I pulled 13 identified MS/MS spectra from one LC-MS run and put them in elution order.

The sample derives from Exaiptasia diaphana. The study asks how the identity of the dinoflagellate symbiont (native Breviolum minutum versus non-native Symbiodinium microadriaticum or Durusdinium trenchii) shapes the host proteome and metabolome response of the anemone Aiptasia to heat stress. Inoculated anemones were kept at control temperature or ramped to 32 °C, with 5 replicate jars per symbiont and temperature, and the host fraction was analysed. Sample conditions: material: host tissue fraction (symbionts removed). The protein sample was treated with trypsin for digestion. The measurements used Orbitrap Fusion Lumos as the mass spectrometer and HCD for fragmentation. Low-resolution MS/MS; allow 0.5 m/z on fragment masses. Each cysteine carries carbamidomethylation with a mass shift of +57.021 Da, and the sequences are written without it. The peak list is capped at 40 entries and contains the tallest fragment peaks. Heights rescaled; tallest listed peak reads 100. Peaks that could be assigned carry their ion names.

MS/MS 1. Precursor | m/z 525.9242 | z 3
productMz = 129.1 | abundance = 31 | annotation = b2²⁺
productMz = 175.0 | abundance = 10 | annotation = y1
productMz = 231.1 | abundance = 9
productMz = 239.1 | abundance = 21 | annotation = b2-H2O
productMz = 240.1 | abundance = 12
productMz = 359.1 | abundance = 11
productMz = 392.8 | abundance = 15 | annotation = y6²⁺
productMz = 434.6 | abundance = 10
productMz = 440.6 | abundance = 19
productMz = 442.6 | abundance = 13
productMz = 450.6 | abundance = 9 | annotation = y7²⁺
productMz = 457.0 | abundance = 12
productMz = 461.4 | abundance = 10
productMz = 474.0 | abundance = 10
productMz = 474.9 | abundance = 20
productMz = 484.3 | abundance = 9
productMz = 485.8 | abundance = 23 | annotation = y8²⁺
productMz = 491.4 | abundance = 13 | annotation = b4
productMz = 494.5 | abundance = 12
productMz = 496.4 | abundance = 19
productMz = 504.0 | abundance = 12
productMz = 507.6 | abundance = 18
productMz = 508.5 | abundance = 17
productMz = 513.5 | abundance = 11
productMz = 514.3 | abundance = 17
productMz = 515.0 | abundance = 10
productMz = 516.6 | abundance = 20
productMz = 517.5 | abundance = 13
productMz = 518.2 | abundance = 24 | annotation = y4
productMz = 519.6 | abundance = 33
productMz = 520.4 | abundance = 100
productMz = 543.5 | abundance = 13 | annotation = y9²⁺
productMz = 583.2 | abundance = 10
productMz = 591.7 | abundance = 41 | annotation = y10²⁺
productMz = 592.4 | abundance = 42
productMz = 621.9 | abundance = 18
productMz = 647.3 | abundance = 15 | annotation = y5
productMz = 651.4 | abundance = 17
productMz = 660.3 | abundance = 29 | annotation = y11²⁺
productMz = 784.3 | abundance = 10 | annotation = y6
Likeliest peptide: QKHPDADHETIER
Match probability: 99%
Formula: C65H102N22O24
Calculated mass: 1574.7437 Da
Share of listed intensity explained: 33%
Bond coverage: 9 of 12
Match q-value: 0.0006
Source protein: Calx-beta domain-containing protein (A0A913Y4U1)
Residues the ladder does not order: Q1-K2, T10-E12

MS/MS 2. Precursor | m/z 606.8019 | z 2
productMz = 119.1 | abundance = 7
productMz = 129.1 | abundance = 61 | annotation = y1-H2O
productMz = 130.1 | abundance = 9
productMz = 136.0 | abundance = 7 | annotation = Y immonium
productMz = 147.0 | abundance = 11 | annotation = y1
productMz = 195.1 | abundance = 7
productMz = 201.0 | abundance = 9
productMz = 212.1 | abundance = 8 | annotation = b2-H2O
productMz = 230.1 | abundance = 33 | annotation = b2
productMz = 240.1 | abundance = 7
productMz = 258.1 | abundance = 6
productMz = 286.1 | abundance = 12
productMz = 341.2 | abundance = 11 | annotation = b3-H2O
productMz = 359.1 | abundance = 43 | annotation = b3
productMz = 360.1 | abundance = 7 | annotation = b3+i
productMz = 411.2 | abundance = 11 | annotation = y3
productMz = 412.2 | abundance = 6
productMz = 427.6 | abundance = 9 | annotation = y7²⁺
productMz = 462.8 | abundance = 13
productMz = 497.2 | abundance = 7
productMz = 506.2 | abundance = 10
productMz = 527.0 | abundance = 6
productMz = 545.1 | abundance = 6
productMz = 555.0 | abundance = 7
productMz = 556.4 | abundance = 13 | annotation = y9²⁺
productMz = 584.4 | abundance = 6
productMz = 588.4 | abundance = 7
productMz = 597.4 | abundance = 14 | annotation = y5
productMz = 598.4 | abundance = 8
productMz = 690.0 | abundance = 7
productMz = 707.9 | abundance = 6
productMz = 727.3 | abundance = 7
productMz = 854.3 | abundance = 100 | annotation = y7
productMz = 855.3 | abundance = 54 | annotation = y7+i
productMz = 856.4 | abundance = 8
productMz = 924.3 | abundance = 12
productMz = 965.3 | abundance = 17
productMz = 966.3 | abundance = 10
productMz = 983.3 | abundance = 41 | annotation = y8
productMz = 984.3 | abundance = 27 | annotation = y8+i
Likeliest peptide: TKEPCSVTYK
Match probability: 99%
Formula: C52H85N13O18S
Calculated mass: 1211.5856 Da
Share of listed intensity explained: 69%
Bond coverage: 6 of 9
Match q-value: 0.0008
Source protein: WSC domain-containing protein (A0A913XL14)
Residues the ladder does not order: P4-C5, S6-V7, T8-Y9

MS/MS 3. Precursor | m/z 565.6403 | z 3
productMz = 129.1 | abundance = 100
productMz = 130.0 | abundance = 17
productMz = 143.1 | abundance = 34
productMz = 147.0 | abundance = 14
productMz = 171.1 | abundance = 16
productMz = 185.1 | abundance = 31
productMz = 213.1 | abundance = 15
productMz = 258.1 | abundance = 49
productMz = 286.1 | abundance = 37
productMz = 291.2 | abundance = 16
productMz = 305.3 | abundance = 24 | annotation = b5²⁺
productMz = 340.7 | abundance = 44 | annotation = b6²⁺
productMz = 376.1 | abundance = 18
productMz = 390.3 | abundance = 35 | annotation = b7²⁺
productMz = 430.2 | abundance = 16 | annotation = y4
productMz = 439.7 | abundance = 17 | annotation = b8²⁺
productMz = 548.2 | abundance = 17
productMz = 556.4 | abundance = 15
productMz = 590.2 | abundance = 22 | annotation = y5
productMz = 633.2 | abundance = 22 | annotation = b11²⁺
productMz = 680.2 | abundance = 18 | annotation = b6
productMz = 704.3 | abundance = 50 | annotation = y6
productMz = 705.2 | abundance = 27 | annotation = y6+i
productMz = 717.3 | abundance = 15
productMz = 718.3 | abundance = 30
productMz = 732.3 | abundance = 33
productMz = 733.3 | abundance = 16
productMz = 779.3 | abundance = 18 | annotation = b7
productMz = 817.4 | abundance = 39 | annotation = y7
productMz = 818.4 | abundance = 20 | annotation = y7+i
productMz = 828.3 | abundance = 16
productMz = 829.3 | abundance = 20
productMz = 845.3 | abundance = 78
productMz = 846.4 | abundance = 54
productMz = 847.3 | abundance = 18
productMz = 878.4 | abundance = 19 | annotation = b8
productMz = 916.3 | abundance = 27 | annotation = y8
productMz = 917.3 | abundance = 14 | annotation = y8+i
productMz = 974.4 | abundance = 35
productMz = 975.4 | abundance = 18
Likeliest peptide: KLDDHAVVINCALAR
Match probability: 99%
Formula: C72H123N23O22S
Calculated mass: 1693.8934 Da
Share of listed intensity explained: 37%
Bond coverage: 7 of 14
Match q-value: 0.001
Source protein: WH1 domain-containing protein (A0A913Y6Y7)
Residues the ladder does not order: K1-H5, A12-R15

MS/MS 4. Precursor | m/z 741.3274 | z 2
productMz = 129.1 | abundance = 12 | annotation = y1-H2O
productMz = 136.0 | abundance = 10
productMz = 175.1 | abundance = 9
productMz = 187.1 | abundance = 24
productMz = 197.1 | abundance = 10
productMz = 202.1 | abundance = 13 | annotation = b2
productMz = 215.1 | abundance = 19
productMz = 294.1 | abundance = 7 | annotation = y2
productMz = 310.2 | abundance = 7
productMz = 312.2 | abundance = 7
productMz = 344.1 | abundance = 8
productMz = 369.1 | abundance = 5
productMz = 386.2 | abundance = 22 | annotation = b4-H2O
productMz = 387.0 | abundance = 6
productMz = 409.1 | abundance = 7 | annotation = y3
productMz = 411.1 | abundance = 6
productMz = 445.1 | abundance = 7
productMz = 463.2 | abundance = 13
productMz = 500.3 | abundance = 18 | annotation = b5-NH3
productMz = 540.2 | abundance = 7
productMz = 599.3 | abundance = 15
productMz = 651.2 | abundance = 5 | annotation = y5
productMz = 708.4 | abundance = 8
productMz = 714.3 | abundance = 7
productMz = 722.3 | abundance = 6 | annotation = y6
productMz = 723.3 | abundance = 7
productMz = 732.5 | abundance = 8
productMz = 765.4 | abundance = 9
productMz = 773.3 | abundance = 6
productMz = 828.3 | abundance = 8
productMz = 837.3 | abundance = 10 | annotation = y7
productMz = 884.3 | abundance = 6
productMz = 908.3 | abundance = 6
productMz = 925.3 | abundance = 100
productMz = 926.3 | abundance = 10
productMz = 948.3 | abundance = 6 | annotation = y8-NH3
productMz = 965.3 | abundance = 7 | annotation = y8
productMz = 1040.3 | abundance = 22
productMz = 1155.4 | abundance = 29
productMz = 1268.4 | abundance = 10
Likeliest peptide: SNSDLQDALEDM[Oxidation]K
Match probability: 99%
Formula: C58H96N16O27S
Calculated mass: 1480.6352 Da
Share of listed intensity explained: 22%
Bond coverage: 7 of 12
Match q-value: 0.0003
Residues the ladder does not order: S1-N2, S3-L5, L9-E10, M12-K13

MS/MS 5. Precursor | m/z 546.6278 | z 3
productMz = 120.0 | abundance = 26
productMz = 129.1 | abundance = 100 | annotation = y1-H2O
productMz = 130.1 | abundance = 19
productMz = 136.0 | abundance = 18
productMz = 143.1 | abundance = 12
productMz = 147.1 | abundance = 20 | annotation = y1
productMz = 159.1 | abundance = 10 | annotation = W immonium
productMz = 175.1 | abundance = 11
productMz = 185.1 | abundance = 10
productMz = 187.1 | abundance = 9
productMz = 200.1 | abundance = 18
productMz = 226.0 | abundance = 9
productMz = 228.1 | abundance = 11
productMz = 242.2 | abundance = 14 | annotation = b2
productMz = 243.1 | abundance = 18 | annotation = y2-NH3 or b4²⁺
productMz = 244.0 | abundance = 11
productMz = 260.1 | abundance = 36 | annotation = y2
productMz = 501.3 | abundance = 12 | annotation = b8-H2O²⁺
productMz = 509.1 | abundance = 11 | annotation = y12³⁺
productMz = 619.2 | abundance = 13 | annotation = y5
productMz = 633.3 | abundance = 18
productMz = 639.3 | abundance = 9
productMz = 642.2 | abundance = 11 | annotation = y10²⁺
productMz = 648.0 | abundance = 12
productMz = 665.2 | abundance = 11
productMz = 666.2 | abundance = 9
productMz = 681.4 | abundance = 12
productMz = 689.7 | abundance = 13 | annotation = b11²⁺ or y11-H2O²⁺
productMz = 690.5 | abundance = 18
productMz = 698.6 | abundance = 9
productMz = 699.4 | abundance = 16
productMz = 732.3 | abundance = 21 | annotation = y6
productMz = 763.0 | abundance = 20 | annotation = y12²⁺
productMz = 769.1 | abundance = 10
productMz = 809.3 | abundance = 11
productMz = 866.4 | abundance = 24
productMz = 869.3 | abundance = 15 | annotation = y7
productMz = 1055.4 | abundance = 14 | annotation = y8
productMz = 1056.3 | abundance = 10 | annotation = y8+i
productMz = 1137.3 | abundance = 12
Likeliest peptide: LKNQVWHLEDDLK
Match probability: 99%
Formula: C74H116N20O22
Calculated mass: 1636.8573 Da
Share of listed intensity explained: 51%
Bond coverage: 9 of 12
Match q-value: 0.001
Residues the ladder does not order: Q4-V5, E9-D11

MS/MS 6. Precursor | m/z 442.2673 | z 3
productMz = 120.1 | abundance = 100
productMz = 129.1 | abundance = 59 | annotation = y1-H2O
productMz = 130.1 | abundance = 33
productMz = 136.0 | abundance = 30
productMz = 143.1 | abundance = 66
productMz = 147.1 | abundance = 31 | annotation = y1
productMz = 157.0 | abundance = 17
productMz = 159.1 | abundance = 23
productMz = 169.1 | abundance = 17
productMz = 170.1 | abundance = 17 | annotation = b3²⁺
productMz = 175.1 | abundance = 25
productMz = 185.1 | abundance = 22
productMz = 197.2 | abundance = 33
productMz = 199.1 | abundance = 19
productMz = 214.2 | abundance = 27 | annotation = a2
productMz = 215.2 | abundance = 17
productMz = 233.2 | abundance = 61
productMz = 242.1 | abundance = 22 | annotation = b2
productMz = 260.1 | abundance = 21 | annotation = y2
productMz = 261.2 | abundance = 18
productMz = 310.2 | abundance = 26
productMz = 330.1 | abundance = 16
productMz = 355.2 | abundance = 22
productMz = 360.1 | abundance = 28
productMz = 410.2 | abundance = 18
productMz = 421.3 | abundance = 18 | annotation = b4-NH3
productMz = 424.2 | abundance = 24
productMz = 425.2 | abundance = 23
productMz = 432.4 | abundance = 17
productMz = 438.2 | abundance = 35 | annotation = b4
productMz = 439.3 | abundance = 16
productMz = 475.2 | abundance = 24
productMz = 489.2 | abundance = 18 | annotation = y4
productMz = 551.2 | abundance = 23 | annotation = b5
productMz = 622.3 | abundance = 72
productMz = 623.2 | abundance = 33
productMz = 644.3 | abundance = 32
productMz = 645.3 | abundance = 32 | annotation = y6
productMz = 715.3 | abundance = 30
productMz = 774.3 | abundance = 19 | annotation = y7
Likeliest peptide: KLPVIEGVNDIK
Match probability: 99%
Formula: C60H105N15O18
Calculated mass: 1323.7762 Da
Share of listed intensity explained: 27%
Bond coverage: 8 of 11
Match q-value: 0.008
Source protein: Alpha-1,4 glucan phosphorylase (A0A913WUM0)
Residues the ladder does not order: K1-L2, G7-V8, N9-D10

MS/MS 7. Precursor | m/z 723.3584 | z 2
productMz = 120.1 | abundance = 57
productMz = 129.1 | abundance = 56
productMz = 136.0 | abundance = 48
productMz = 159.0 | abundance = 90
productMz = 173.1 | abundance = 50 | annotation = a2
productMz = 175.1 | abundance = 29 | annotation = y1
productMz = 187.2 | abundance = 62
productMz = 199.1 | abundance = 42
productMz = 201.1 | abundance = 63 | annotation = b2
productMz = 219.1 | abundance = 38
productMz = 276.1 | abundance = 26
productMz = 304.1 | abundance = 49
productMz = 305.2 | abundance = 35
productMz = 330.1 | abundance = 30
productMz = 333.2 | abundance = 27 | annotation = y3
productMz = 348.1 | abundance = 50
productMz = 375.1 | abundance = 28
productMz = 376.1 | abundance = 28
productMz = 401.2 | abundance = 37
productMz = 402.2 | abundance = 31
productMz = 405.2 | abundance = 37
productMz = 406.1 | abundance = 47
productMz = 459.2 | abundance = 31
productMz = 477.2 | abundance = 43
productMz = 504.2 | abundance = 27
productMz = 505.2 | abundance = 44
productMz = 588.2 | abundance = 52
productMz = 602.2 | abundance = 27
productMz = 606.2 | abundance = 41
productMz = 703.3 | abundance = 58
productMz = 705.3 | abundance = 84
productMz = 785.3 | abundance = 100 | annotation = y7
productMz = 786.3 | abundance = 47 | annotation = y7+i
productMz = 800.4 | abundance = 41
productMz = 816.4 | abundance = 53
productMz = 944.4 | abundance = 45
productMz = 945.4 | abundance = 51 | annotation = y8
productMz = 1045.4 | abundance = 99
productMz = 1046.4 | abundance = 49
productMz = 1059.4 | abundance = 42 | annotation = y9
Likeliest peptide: SLGENCPELLTGR
Match probability: 90%
Formula: C59H100N18O22S
Calculated mass: 1444.6980 Da
Share of listed intensity explained: 22%
Bond coverage: 6 of 12
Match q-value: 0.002
Source protein: FZ domain-containing protein (A0A913XTB6)
Residues the ladder does not order: S1-L2, G3-E4, P7-L10, T11-G12

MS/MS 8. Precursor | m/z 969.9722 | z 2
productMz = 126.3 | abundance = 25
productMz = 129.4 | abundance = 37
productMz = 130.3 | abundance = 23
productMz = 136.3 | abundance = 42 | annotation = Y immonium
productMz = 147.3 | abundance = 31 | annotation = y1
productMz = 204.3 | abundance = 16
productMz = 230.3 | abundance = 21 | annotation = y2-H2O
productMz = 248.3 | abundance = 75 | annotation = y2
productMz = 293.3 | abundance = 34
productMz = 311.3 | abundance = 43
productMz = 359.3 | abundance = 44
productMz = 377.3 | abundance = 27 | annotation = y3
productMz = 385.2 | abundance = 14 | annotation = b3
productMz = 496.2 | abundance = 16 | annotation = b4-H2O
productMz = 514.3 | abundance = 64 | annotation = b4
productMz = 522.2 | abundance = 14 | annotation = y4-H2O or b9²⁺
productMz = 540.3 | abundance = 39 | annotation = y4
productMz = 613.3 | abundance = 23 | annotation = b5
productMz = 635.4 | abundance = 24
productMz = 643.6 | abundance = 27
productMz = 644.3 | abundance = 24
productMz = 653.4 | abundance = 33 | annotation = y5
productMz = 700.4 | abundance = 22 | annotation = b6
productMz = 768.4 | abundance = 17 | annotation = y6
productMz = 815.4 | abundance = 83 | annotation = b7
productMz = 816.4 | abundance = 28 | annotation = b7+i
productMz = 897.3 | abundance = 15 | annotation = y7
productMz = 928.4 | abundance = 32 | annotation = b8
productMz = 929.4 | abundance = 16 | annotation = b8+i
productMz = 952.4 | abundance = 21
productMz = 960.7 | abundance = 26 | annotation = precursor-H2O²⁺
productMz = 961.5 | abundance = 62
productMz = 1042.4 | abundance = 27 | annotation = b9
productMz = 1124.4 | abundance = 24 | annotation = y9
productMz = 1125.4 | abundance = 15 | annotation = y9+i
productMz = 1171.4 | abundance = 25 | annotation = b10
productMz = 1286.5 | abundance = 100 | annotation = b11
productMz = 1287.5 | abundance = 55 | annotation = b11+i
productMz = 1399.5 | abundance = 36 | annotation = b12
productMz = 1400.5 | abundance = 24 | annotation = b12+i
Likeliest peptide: LRDEVSDLNEDLYETK
Match probability: 99%
Formula: C82H131N21O33
Calculated mass: 1937.9218 Da
Share of listed intensity explained: 71%
Bond coverage: 13 of 15
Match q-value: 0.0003
Source protein: Uncharacterized protein (A0A913XQA7)
Residues the ladder does not order: L1-D3

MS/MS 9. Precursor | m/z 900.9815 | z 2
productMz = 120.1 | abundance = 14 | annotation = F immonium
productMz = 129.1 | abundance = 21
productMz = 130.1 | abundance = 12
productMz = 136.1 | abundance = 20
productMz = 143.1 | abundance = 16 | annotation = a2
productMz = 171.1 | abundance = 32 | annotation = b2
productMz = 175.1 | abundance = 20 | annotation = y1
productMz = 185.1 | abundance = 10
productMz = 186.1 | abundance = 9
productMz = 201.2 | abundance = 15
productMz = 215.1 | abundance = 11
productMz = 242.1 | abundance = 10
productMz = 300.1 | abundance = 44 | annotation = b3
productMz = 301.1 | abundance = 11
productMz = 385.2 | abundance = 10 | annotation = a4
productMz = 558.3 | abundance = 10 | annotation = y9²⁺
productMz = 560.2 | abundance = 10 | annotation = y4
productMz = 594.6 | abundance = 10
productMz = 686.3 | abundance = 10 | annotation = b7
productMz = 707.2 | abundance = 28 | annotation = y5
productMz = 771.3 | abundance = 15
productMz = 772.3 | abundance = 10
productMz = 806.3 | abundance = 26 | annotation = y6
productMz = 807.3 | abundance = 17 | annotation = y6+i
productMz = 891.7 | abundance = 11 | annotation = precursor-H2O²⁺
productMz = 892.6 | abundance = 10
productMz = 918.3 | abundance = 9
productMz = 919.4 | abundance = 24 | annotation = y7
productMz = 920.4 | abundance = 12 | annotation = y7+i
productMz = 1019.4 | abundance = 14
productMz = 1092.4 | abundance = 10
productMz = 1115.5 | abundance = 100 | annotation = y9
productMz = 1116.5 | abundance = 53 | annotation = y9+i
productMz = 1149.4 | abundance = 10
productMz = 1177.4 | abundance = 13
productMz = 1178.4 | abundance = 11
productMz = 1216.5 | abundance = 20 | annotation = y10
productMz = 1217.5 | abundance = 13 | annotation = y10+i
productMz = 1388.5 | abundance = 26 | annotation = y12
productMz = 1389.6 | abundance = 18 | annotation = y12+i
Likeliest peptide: VAEIGDTPVIVFQQER
Match probability: 99%
Formula: C80H129N21O26
Calculated mass: 1799.9418 Da
Share of listed intensity explained: 69%
Bond coverage: 10 of 15
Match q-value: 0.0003
Source protein: T-complex protein 1 subunit theta (A0A913XV80)
Residues the ladder does not order: V1-A2, G5-D6, P8-V9, Q13-E15

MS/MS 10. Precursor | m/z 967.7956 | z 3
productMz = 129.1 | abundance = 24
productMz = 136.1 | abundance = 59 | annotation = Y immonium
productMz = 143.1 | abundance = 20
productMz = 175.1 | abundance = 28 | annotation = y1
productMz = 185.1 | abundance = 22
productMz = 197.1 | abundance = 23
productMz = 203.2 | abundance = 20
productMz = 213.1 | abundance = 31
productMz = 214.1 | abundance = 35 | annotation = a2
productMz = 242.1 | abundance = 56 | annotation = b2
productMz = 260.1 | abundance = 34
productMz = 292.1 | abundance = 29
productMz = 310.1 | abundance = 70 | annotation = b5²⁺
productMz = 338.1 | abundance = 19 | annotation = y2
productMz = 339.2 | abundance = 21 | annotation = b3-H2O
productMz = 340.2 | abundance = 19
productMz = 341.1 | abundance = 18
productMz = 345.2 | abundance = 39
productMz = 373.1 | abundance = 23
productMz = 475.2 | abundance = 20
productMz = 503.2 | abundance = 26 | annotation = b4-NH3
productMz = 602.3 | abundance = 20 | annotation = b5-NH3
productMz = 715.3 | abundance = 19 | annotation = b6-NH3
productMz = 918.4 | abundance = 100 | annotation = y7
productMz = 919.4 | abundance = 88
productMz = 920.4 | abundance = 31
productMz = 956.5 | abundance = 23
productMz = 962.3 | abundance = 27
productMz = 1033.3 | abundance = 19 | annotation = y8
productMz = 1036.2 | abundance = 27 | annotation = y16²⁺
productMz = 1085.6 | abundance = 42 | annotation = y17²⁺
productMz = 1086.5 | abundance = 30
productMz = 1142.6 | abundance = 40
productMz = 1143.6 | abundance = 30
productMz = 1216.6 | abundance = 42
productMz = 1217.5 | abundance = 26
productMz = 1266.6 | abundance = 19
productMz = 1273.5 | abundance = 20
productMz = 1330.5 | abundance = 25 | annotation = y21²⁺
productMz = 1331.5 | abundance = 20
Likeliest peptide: QIDYVLVYEEDDKEEDPQILEYR
Match probability: 90%
Formula: C129H193N29O47
Calculated mass: 2900.3604 Da
Share of listed intensity explained: 44%
Bond coverage: 8 of 22
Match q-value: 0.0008
Source protein: Anoctamin (A0A913YA37)
Residues the ladder does not order: Q1-I2, D3-V5, Y8-E15, P17-E21

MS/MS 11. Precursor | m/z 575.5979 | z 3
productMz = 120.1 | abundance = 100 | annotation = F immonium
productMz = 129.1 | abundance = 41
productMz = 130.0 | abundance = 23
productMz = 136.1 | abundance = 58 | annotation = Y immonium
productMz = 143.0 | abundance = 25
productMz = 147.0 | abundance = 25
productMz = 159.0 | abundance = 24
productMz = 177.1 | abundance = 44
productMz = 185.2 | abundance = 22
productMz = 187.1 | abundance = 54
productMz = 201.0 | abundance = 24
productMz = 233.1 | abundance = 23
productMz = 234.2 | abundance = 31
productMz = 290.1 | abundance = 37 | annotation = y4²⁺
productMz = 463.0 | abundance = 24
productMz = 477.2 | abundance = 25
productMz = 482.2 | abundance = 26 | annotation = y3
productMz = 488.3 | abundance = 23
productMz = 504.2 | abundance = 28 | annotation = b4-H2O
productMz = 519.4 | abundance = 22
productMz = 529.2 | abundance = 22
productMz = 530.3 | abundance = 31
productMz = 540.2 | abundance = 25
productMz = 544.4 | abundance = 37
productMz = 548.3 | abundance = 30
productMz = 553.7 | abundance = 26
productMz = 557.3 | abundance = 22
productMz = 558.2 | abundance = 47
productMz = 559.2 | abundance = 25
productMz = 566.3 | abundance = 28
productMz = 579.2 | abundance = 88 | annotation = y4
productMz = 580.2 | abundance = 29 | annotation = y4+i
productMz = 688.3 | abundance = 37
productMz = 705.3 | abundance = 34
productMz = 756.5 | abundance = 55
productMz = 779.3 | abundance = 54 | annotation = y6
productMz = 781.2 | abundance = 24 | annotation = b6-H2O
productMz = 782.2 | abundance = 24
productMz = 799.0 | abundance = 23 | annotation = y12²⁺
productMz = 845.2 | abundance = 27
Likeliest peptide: QETYNYFSLPFCR
Match probability: 90%
Formula: C79H109N19O23S
Calculated mass: 1723.7664 Da
Share of listed intensity explained: 34%
Bond coverage: 4 of 12
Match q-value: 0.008
Source protein: Transmembrane 9 superfamily member (A0A913XUJ0)
Residues the ladder does not order: E2-F7, S8-L9, F11-R13

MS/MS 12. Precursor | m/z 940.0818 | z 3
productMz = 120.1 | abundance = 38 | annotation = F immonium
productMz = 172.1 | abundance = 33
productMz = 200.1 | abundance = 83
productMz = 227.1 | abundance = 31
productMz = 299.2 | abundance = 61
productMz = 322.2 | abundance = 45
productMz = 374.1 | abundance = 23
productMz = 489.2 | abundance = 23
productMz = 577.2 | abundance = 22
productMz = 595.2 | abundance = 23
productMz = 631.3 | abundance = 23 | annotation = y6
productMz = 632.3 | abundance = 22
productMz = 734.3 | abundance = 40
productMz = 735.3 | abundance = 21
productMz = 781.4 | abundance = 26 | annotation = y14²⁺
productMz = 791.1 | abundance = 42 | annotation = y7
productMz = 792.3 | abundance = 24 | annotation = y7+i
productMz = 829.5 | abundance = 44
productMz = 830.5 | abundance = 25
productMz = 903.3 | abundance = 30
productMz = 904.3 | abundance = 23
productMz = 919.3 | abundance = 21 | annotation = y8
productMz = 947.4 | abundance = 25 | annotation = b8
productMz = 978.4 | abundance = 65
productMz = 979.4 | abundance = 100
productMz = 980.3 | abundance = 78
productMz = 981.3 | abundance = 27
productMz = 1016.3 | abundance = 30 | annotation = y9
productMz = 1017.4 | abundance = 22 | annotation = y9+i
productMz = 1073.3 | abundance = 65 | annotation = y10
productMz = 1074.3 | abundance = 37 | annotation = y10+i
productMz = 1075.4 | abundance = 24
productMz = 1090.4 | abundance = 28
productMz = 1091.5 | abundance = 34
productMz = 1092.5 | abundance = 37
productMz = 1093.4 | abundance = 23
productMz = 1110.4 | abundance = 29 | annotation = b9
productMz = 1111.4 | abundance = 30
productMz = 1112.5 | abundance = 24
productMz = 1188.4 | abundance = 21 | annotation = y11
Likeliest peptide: IM[Oxidation]FSHLSDYFPEFDGPQCDAQAAR
Match probability: 90%
Formula: C124H176N32O40S2
Calculated mass: 2817.2163 Da
Share of listed intensity explained: 28%
Bond coverage: 9 of 23
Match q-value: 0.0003
Source protein: Guanine nucleotide-binding protein subunit alpha (A0A913Y0F6)
Residues the ladder does not order: I1-D8, P11-F13, D19-R24

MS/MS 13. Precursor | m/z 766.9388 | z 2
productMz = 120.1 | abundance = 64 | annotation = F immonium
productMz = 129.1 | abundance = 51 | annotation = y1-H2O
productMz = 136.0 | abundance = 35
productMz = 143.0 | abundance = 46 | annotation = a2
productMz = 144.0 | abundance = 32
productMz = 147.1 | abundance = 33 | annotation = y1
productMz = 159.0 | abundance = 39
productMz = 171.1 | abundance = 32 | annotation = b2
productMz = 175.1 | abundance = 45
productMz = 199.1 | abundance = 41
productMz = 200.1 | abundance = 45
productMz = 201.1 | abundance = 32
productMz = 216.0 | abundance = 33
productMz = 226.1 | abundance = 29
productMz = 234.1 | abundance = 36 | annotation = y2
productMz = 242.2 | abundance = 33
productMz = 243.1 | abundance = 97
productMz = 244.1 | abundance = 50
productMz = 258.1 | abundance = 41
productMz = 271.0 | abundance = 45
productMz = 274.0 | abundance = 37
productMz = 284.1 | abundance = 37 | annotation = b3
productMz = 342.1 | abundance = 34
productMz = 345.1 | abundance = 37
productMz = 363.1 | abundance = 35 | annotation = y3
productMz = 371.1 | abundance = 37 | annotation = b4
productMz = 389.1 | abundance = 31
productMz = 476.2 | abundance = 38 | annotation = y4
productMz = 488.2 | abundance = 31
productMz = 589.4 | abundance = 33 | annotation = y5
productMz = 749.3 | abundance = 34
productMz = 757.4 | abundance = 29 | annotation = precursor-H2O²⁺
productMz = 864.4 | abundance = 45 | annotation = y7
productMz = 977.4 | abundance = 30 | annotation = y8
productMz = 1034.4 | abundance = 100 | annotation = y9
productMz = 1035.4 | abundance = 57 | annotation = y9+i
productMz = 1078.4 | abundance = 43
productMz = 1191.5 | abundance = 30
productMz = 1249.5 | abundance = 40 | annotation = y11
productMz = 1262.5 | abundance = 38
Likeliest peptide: GLISQGLFQLLESK
Match probability: 99%
Formula: C70H117N17O21
Calculated mass: 1531.8610 Da
Share of listed intensity explained: 45%
Bond coverage: 11 of 13
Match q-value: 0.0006
Source protein: Vacuolar ATP synthase subunit E (A0A913WTK4)
Residues the ladder does not order: G1-L2, F8-Q9